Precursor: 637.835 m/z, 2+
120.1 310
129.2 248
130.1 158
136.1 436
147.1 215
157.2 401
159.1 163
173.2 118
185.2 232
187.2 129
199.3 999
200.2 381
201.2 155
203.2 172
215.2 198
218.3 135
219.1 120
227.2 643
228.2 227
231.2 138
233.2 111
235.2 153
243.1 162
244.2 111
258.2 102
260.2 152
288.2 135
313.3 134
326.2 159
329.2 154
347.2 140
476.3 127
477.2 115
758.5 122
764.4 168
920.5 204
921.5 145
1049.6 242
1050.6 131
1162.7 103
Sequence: ILEGVTWEEAK
Reliability: almost certain
Monoisotopic mass: 1273.6554 Da
Share of listed intensity explained: 33%
Backbone bonds with an ion: 5 of 10
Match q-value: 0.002
Source protein: Uncharacterized protein LOC409713 isoform X1 (LOC409713, A0A7M7M1B6)
Position in protein: 517-527
Protein's organism: Apis mellifera
Measured neutral mass: 1273.655 Da
Matched peaks:
129.2: y1-H2O
147.1: y1
159.1: W immonium
199.3: a2
218.3: y2
227.2: b2
329.2: y3-H2O
347.2: y3
476.3: y4

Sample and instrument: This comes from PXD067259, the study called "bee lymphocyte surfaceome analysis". Material from Apis mellifera was analysed. The sample: material: hemocytes; extract: cell-surface tryptic shaving peptides. Digestion enzyme: trypsin. The mass spectrometer used was Orbitrap Exploris 240, with HCD as the fragmentation method. Fragment tolerance: 0.5 m/z.